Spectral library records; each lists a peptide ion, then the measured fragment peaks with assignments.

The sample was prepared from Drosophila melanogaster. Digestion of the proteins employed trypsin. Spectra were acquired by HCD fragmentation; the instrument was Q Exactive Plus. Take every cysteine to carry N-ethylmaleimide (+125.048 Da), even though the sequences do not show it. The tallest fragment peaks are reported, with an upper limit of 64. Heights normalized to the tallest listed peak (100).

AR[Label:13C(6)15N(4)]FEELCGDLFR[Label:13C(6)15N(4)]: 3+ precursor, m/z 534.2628
> 120.081 12 F immonium
> 127.050 2
> 128.107 5
> 130.050 3
> 136.076 2
> 158.027 9
> 185.127 13 y1
> 197.129 2
> 201.069 54
> 201.123 7 internal DL-CO
> 212.038 3
> 215.139 2
> 221.128 4 b2-NH3
> 229.119 5 internal DL
> 238.154 4 b2
> 239.095 5
> 249.124 2 b4-NH3^2
> 258.091 3 internal CG-CO
> 277.118 2 internal FE
> 286.086 3 internal CG
> 286.140 3 internal GDL
> 308.160 2
> 314.153 3
> 314.172 4
> 322.158 4 b5^2
> 332.196 14 y2
> 346.691 2
> 355.697 5
> 356.187 2
> 364.702 7
> 378.700 2 b6^2
> 385.223 2 b3
> 401.113 7 internal CGD
> 414.191 3 y6-H2O^2
> 414.683 4 y6-NH3^2
> 423.196 14 y6^2
> 425.275 2
> 444.277 2
> 445.280 37 y3
> 486.270 3 a4
> 514.265 16 b4
> 560.307 17 y4
> 599.316 3 y5-H2O
> 615.314 9 a5
> 617.329 100 y5
> 625.296 3 b5-H2O
> 625.421 2
> 642.307 5
> 643.308 100 b5
> 710.387 2
> 724.489 4
> 728.397 13 a6
> 738.380 5 b6-H2O
> 755.390 3
> 756.392 59 b6
> 762.395 2
> 763.400 3
> 827.370 2 y6-H2O
> 844.384 4
> 845.385 62 y6
> 871.365 3
> 958.469 4 y7
> 984.445 2 b7
> 1156.500 4 b9
Chance of being right: 99%